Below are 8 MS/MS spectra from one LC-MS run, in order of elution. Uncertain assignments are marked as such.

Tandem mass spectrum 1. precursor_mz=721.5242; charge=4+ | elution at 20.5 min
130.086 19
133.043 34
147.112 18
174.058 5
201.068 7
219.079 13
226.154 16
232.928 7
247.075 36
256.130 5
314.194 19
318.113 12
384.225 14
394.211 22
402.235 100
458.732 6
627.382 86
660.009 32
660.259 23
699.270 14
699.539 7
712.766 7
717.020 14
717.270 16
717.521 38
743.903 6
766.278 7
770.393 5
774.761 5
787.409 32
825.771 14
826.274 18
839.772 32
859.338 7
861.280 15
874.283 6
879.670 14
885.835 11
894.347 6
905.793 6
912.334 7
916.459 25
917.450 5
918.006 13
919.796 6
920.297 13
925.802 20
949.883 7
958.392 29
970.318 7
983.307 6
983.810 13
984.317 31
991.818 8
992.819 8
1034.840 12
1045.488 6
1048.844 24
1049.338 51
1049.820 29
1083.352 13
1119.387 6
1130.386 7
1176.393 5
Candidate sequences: {"MDAC[+57.0215]C[+57.0215]C[+57.0215]AVGAAWGTEC[+57.0215]EEC[+57.0215]PKPGTK, carrying a calcium ion in place of two protons (+37.947 Da) at an undetermined site": "40%", "something unlisted": "60%"}
Ion assignments:
130.086 19 y1-NH3
133.043 34 immonium C(cam)
147.112 18 y1
174.058 5 ?
201.068 7 ?
219.079 13 a2
226.154 16 PK internal
232.928 7 ?
247.075 36 b2
256.130 5 PGT internal
314.194 19 y6(2+)
318.113 12 b3
384.225 14 y4-H2O
394.211 22 y7(2+)
402.235 100 y4
458.732 6 y8(2+)
627.382 86 y6
660.009 32 y23(4+)
660.259 23 y23(4+) iso1
699.270 14 ?
699.539 7 ?
712.766 7 ?
717.020 14 precursor-H2O(4+)
717.270 16 precursor-NH3(4+)
717.521 38 precursor-NH3(4+) iso1
743.903 6 ?
766.278 7 ?
770.393 5 y7-NH3
774.761 5 ?
787.409 32 y7
825.771 14 ?
826.274 18 ?
839.772 32 ?
859.338 7 ?
861.280 15 ?
874.283 6 ?
879.670 14 y23(3+)
885.835 11 y15-NH3(2+)
894.347 6 y15(2+)
905.793 6 ?
912.334 7 ?
916.459 25 y8
917.450 5 ?
918.006 13 y24(3+)
919.796 6 ?
920.297 13 ?
925.802 20 ?
949.883 7 y17-NH3(2+)
958.392 29 y17(2+)
970.318 7 ?
983.307 6 ?
983.810 13 ?
984.317 31 ?
991.818 8 ?
992.819 8 ?
1034.840 12 ?
1045.488 6 y9
1048.844 24 ?
1049.338 51 ?
1049.820 29 ?
1083.352 13 ?
1119.387 6 ?
1130.386 7 ?
1176.393 5 ?

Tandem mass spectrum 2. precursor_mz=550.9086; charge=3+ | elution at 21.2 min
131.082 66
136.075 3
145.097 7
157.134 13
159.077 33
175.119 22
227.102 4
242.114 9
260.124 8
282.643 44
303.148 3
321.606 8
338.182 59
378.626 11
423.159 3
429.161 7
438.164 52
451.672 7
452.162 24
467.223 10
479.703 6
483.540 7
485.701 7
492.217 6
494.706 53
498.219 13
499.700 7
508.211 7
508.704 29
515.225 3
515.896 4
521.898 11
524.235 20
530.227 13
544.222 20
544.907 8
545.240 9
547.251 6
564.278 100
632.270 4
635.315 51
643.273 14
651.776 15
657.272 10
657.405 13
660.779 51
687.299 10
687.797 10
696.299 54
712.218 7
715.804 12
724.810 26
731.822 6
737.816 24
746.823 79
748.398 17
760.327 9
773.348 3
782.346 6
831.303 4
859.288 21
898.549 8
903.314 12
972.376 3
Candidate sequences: {"SATAGSEGGFLAPEYR, carrying a calcium ion in place of two protons (+37.947 Da) at an undetermined site": "90%"}
Ion assignments:
131.082 66 a2
136.075 3 immonium Y
145.097 7 ?
157.134 13 ?
159.077 33 b2
175.119 22 y1
227.102 4 PE internal
242.114 9 b3-H2O
260.124 8 b3
282.643 44 y4(2+)
303.148 3 ?
321.606 8 ?
338.182 59 y2
378.626 11 ?
423.159 3 ?
429.161 7 ?
438.164 52 ?
451.672 7 ?
452.162 24 ?
467.223 10 y3
479.703 6 ?
483.540 7 ?
485.701 7 ?
492.217 6 ?
494.706 53 ?
498.219 13 y14(3+)
499.700 7 ?
508.211 7 ?
508.704 29 ?
515.225 3 ?
515.896 4 ?
521.898 11 y15(3+)
524.235 20 ?
530.227 13 ?
544.222 20 ?
544.907 8 precursor-H2O(3+)
545.240 9 precursor-H2O(3+) iso1
547.251 6 y4-NH3
564.278 100 y4
632.270 4 y11(2+)
635.315 51 y5
643.273 14 ?
651.776 15 y12-H2O(2+)
657.272 10 ?
657.405 13 ?
660.779 51 y12(2+)
687.299 10 y13-H2O(2+)
687.797 10 y13-H2O(2+) iso1
696.299 54 y13(2+)
712.218 7 ?
715.804 12 ?
724.810 26 ?
731.822 6 ?
737.816 24 y14-H2O(2+)
746.823 79 y14(2+)
748.398 17 y6
760.327 9 ?
773.348 3 ?
782.346 6 y15(2+)
831.303 4 ?
859.288 21 ?
898.549 8 ?
903.314 12 b10
972.376 3 ?

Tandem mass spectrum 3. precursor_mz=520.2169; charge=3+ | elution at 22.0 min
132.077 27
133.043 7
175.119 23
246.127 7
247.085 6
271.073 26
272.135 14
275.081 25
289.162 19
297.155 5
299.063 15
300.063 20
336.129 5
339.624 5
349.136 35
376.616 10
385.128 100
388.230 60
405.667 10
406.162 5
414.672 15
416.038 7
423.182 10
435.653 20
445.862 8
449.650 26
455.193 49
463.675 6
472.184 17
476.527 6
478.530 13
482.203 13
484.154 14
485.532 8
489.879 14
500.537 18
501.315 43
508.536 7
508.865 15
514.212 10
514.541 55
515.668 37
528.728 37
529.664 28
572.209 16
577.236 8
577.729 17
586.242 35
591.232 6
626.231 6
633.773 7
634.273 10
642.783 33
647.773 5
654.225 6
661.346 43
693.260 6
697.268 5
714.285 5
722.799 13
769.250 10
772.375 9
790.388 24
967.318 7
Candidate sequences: {"NC[+57.0215]IDIDEC[+57.0215]LVNR + a calcium ion in place of two protons (+37.947 Da) (site open)": "90%"}
Ion assignments:
132.077 27 ?
133.043 7 immonium C(cam)
175.119 23 y1
246.127 7 ?
247.085 6 a2
271.073 26 ?
272.135 14 y2-NH3
275.081 25 b2
289.162 19 y2
297.155 5 ?
299.063 15 ?
300.063 20 ?
336.129 5 ?
339.624 5 ?
349.136 35 ?
376.616 10 ?
385.128 100 ?
388.230 60 y3
405.667 10 ?
406.162 5 ?
414.672 15 ?
416.038 7 ?
423.182 10 ?
435.653 20 ?
445.862 8 ?
449.650 26 ?
455.193 49 ?
463.675 6 ?
472.184 17 ?
476.527 6 ?
478.530 13 ?
482.203 13 y11(3+)
484.154 14 ?
485.532 8 ?
489.879 14 ?
500.537 18 ?
501.315 43 y4
508.536 7 ?
508.865 15 ?
514.212 10 precursor-H2O(3+)
514.541 55 precursor-NH3(3+)
515.668 37 ?
528.728 37 ?
529.664 28 ?
572.209 16 ?
577.236 8 y9-H2O(2+)
577.729 17 y9-NH3(2+)
586.242 35 y9(2+)
591.232 6 ?
626.231 6 a5
633.773 7 y10-H2O(2+)
634.273 10 y10-NH3(2+)
642.783 33 y10(2+)
647.773 5 ?
654.225 6 b5
661.346 43 y5
693.260 6 ?
697.268 5 ?
714.285 5 y11-NH3(2+)
722.799 13 y11(2+)
769.250 10 b6
772.375 9 y6-H2O
790.388 24 y6
967.318 7 ?

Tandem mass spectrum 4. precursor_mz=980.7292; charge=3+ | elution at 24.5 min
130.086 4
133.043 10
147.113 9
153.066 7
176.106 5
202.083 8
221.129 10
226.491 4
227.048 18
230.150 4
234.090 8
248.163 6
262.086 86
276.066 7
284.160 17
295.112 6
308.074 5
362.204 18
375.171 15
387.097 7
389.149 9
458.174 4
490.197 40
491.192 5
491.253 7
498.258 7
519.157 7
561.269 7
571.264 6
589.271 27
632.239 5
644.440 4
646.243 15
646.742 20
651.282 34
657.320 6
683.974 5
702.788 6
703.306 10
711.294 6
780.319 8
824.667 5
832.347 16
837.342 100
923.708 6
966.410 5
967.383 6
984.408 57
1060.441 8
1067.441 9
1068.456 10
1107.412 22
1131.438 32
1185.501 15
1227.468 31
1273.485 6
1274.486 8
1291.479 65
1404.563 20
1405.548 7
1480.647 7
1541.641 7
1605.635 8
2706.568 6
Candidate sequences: {"TC[+57.0215]IDVNEC[+57.0215]DLNSNIC[+57.0215]M[+15.9949]FGEC[+57.0215]ENTK via the M+1 peak": "98%"}
Ion assignments:
130.086 4 y1-NH3
133.043 10 immonium C(cam)
147.113 9 y1
153.066 7 ?
176.106 5 ?
202.083 8 NS internal
221.129 10 ?
226.491 4 ?
227.048 18 ?
230.150 4 y2-H2O
234.090 8 a2
248.163 6 y2
262.086 86 b2
276.066 7 C[+57.0215]D internal
284.160 17 ?
295.112 6 M[+15.9949]F internal
308.074 5 C[+57.0215]M[+15.9949] internal
362.204 18 y3
375.171 15 b3
387.097 7 ?
389.149 9 C[+57.0215]ID internal
458.174 4 ?
490.197 40 b4
491.192 5 ?
491.253 7 y4
498.258 7 ?
519.157 7 ?
561.269 7 a5
571.264 6 b5-H2O
589.271 27 b5
632.239 5 ?
644.440 4 ?
646.243 15 y10(2+)
646.742 20 y10(2+) iso1
651.282 34 y5
657.320 6 ?
683.974 5 ?
702.788 6 y11(2+)
703.306 10 b6
711.294 6 ?
780.319 8 y6
824.667 5 ?
832.347 16 b7
837.342 100 y7
923.708 6 ?
966.410 5 y8-H2O
967.383 6 y8-NH3
984.408 57 y8
1060.441 8 ?
1067.441 9 ?
1068.456 10 ?
1107.412 22 b9
1131.438 32 y9
1185.501 15 ?
1227.468 31 ?
1273.485 6 y10-H2O
1274.486 8 y21-NH3(2+)
1291.479 65 y10
1404.563 20 y11
1405.548 7 ?
1480.647 7 ?
1541.641 7 y13-CH4SO
1605.635 8 y13
2706.568 6 ?

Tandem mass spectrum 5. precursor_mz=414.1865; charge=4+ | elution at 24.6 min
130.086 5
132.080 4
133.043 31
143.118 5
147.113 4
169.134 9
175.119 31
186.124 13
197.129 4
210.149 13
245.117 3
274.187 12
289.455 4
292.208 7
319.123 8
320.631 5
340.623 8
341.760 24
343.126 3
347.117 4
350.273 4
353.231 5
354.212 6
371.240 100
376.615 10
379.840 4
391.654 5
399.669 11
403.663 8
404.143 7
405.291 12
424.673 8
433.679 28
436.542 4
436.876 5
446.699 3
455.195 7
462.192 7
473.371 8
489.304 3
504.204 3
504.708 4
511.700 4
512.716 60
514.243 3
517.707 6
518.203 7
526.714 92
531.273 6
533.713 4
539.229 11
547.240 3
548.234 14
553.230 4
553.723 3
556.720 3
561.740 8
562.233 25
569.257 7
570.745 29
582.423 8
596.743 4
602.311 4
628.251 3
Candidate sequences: {"C[+57.0215]WGIGTIPEAC[+57.0215]PVR plus a calcium ion in place of two protons (+37.947 Da), site not determined": "90%"}
Ion assignments:
130.086 5 ?
132.080 4 ?
133.043 31 a1
143.118 5 ?
147.113 4 ?
169.134 9 ?
175.119 31 y1
186.124 13 y3(2+)
197.129 4 ?
210.149 13 ?
245.117 3 ?
274.187 12 y2
289.455 4 ?
292.208 7 ?
319.123 8 a2
320.631 5 ?
340.623 8 ?
341.760 24 ?
343.126 3 ?
347.117 4 b2
350.273 4 ?
353.231 5 y3-H2O
354.212 6 y3-NH3
371.240 100 y3
376.615 10 ?
379.840 4 ?
391.654 5 ?
399.669 11 ?
403.663 8 ?
404.143 7 b3
405.291 12 ?
424.673 8 y7-H2O(2+)
433.679 28 y7(2+)
436.542 4 ?
436.876 5 ?
446.699 3 ?
455.195 7 ?
462.192 7 ?
473.371 8 ?
489.304 3 ?
504.204 3 ?
504.708 4 ?
511.700 4 ?
512.716 60 ?
514.243 3 y4-NH3
517.707 6 ?
518.203 7 ?
526.714 92 ?
531.273 6 y4
533.713 4 ?
539.229 11 ?
547.240 3 ?
548.234 14 ?
553.230 4 ?
553.723 3 ?
556.720 3 ?
561.740 8 ?
562.233 25 ?
569.257 7 y10(2+)
570.745 29 ?
582.423 8 ?
596.743 4 ?
602.311 4 y5
628.251 3 ?

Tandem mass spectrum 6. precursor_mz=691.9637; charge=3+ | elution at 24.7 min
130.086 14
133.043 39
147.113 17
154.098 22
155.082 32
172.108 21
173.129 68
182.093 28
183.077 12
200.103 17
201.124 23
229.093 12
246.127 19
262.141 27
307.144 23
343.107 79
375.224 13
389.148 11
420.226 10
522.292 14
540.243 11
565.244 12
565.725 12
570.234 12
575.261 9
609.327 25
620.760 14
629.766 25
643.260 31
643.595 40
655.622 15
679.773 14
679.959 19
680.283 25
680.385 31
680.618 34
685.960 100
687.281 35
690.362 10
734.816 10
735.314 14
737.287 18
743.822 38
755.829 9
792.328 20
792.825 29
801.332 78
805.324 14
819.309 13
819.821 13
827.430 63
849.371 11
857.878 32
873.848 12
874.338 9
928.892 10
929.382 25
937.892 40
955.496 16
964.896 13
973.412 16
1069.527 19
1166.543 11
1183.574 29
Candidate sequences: {"QAC[+57.0215]IDIDEC[+57.0215]IQNGVLC[+57.0215]K and a calcium ion in place of two protons (+37.947 Da), position not fixed by the fragments": "90%"}
Ion assignments:
130.086 14 y1-NH3
133.043 39 immonium C(cam)
147.113 17 y1
154.098 22 ?
155.082 32 ?
172.108 21 a2
173.129 68 ?
182.093 28 b2-H2O
183.077 12 b2-NH3
200.103 17 b2
201.124 23 ?
229.093 12 ?
246.127 19 ?
262.141 27 ?
307.144 23 y2
343.107 79 b3-NH3
375.224 13 ?
389.148 11 C[+57.0215]ID internal
420.226 10 y3
522.292 14 ?
540.243 11 ?
565.244 12 ?
565.725 12 ?
570.234 12 b5-H2O
575.261 9 ?
609.327 25 ?
620.760 14 y10-H2O(2+)
629.766 25 y10(2+)
643.260 31 ?
643.595 40 ?
655.622 15 ?
679.773 14 ?
679.959 19 ?
680.283 25 ?
680.385 31 ?
680.618 34 ?
685.960 100 precursor-H2O(3+)
687.281 35 y11(2+)
690.362 10 y6
734.816 10 y12-H2O(2+)
735.314 14 y12-NH3(2+)
737.287 18 ?
743.822 38 y12(2+)
755.829 9 ?
792.328 20 y13-H2O(2+)
792.825 29 y13-NH3(2+)
801.332 78 y13(2+)
805.324 14 ?
819.309 13 ?
819.821 13 ?
827.430 63 ?
849.371 11 y14-NH3(2+)
857.878 32 y14(2+)
873.848 12 ?
874.338 9 ?
928.892 10 y15-H2O(2+)
929.382 25 y15-NH3(2+)
937.892 40 y15(2+)
955.496 16 ?
964.896 13 y16-NH3(2+)
973.412 16 y16(2+)
1069.527 19 ?
1166.543 11 ?
1183.574 29 ?

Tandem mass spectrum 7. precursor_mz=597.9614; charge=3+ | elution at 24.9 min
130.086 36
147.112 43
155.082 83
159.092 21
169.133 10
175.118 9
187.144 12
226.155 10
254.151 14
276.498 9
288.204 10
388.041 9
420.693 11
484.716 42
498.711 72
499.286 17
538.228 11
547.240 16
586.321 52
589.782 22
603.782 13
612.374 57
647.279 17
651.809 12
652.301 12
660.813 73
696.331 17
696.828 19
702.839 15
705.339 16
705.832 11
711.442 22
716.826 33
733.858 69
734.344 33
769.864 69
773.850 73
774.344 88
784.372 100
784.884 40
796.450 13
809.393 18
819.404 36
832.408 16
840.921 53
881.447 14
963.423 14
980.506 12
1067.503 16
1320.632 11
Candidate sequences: {"GPVFAPPYEPLPENVK with a calcium ion in place of two protons (+37.947 Da) (unlocalised)": "40%", "something unlisted": "60%"}
Ion assignments:
130.086 36 y1-NH3
147.112 43 y1
155.082 83 b2
159.092 21 ?
169.133 10 ?
175.118 9 ?
187.144 12 ?
226.155 10 a3
254.151 14 b3
276.498 9 ?
288.204 10 ?
388.041 9 ?
420.693 11 ?
484.716 42 ?
498.711 72 ?
499.286 17 ?
538.228 11 ?
547.240 16 ?
586.321 52 y5
589.782 22 ?
603.782 13 ?
612.374 57 ?
647.279 17 ?
651.809 12 y11-H2O(2+)
652.301 12 y11-NH3(2+)
660.813 73 y11(2+)
696.331 17 y12(2+)
696.828 19 y12(2+) iso1
702.839 15 ?
705.339 16 ?
705.832 11 ?
711.442 22 ?
716.826 33 ?
733.858 69 ?
734.344 33 ?
769.864 69 y13(2+)
773.850 73 ?
774.344 88 ?
784.372 100 ?
784.884 40 ?
796.450 13 y7
809.393 18 ?
819.404 36 y14(2+)
832.408 16 ?
840.921 53 ?
881.447 14 ?
963.423 14 ?
980.506 12 ?
1067.503 16 ?
1320.632 11 y11

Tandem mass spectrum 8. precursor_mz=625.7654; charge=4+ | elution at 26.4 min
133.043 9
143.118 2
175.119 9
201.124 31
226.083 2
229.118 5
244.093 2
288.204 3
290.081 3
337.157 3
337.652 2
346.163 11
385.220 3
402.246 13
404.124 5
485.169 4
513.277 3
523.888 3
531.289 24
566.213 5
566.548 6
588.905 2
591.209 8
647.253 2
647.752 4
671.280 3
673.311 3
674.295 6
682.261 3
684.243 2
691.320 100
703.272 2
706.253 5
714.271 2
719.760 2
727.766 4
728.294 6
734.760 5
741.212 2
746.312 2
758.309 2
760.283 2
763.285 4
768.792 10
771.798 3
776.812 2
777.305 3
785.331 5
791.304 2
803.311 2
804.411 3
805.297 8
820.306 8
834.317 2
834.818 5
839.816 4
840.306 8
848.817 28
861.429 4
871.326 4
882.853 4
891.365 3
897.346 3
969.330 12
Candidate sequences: {"DINEC[+57.0215]ALDPDIC[+57.0215]ANGIC[+57.0215]ENLR with a calcium ion in place of two protons (+37.947 Da); the site is not settled": "90%"}
Ion assignments:
133.043 9 immonium C(cam)
143.118 2 ?
175.119 9 y1
201.124 31 a2
226.083 2 EN-H2O internal
229.118 5 b2
244.093 2 EN internal
288.204 3 y2
290.081 3 C[+57.0215]E internal
337.157 3 y5-H2O(2+)
337.652 2 y5-NH3(2+)
346.163 11 y5(2+)
385.220 3 y3-NH3
402.246 13 y3
404.124 5 C[+57.0215]EN internal
485.169 4 ?
513.277 3 y4-H2O
523.888 3 ?
531.289 24 y4
566.213 5 ?
566.548 6 ?
588.905 2 ?
591.209 8 ?
647.253 2 ?
647.752 4 ?
671.280 3 PDIC[+57.0215]AN internal
673.311 3 y5-H2O
674.295 6 y5-NH3
682.261 3 ?
684.243 2 ?
691.320 100 y5
703.272 2 ?
706.253 5 ?
714.271 2 ?
719.760 2 ?
727.766 4 ?
728.294 6 ?
734.760 5 ?
741.212 2 b6
746.312 2 ?
758.309 2 ?
760.283 2 ?
763.285 4 ?
768.792 10 ?
771.798 3 ?
776.812 2 ?
777.305 3 ?
785.331 5 ?
791.304 2 ?
803.311 2 ?
804.411 3 y6
805.297 8 ?
820.306 8 ?
834.317 2 ?
834.818 5 ?
839.816 4 ?
840.306 8 ?
848.817 28 ?
861.429 4 y7
871.326 4 ?
882.853 4 ?
891.365 3 ?
897.346 3 ?
969.330 12 b8

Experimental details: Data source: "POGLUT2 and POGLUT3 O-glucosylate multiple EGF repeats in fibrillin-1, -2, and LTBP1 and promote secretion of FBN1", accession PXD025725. Taxonomy: Homo sapiens. Recorded for this sample: strain: HEK293T; material: recombinant protein purified from conditioned medium; genotype: wild type; protein: FBN2 N-terminal fragment. Protein cleavage by trypsin. Instrument and fragmentation method: Q Exactive, HCD.